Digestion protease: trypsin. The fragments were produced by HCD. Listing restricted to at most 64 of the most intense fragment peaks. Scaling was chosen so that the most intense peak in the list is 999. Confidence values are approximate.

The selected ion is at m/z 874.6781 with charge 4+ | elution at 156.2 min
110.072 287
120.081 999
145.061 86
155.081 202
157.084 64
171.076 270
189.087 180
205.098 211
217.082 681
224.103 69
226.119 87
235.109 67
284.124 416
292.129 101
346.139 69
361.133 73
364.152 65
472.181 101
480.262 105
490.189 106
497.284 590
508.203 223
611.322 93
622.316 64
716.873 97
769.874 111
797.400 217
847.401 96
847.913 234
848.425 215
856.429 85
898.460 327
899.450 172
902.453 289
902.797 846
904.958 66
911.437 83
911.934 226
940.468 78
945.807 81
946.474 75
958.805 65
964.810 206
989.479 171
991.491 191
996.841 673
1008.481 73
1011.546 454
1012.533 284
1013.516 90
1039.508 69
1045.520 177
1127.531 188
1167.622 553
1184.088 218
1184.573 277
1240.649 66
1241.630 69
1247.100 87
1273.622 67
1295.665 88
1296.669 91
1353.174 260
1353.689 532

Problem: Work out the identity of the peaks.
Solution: imm H 110.07, imm F 120.08, internal GS 145.06, internal PG 155.08, a2 189.09, internal FG 205.10, b2 217.08, internal PQ 226.12, internal PGE 284.12, internal FGS 292.13, b3-H2O 346.14, b3 364.15, y4-NH3 480.26, b5-H2O 490.19, y4 497.28, b5 508.20, y5 611.32, internal PGEPQI 622.32, y12 2+ 716.87, y6 797.40, y7 898.46, y23 3+ 902.45, y26 3+ 996.84, y8 1011.55, y18-NH3 2+ 1045.52, y19 2+ 1127.53, y10 1167.62, y20 2+ 1184.09, y21 2+ 1240.65, y11 1295.67, y11 isotope 1296.67, y23 2+ 1353.17

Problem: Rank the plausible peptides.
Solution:
1) TDFGSPGEPQIIFC(cam)RSEAAHQGVITWNPPQR, very high

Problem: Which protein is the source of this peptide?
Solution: Receptor-type tyrosine-protein phosphatase C (PTPRC, P08575), residues 387 to 417.

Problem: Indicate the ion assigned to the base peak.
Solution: Peak at m/z 120.081, assigned imm F: the immonium ion of phenylalanine.

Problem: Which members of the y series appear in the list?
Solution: y4, y5, y6, y7, y8, y10, y11, y12, y19, y20, y21, y23 and y26.